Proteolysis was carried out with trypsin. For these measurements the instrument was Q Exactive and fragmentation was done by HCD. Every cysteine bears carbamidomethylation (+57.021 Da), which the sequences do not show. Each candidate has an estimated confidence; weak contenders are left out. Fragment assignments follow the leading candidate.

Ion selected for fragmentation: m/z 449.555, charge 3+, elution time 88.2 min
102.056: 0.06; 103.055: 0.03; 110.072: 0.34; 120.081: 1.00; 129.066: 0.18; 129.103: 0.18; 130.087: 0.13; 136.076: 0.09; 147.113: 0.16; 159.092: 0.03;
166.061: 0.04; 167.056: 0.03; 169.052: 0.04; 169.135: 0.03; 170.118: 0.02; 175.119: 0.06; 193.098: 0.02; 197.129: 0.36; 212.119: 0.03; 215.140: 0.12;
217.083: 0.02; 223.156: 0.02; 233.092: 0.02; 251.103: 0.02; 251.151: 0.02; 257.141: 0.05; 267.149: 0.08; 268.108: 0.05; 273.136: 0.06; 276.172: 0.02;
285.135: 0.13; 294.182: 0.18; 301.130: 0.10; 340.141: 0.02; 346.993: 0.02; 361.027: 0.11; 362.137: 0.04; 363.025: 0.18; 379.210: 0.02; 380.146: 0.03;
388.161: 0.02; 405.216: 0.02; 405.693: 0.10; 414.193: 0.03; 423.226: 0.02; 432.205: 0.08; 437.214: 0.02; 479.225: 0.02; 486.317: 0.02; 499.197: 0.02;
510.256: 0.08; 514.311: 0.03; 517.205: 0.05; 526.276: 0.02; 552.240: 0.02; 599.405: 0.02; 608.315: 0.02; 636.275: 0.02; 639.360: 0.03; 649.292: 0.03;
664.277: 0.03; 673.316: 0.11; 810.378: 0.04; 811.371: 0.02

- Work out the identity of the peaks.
  147.11 [y1 +K], 294.18 [y2 +F], 423.23 [y3 +E], 212.12 [y3++], 510.26 [y4 +S], 673.32 [y5 +Y], 810.38 [y6 +H], 405.69 [y6++], 479.23 [y7++ +F], 129.10 [y1-H2O], 130.09 [y1-NH3], 276.17 [y2-H2O], 405.22 [y3-H2O], 102.06 [a1], 215.14 [a2], 217.08 [SE internal], 233.09 [YS-H2O internal], 251.10 [YS internal], 257.14 [FH-CO internal], 273.14 [HY-CO internal], 285.14 [FH internal], 301.13 [HY internal], 362.14 [YSE-H2O internal], 380.15 [YSE internal], 388.16 [HYS internal], 432.21 [FFH internal], 517.21 [HYSE internal], 110.07 [imm H], 120.08 [imm F], 136.08 [imm Y]

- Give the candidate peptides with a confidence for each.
  EIFFHYSEFK
Estimated confidence: high

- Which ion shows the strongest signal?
  m/z 120.081 corresponds to imm F, i.e. the immonium ion of phenylalanine.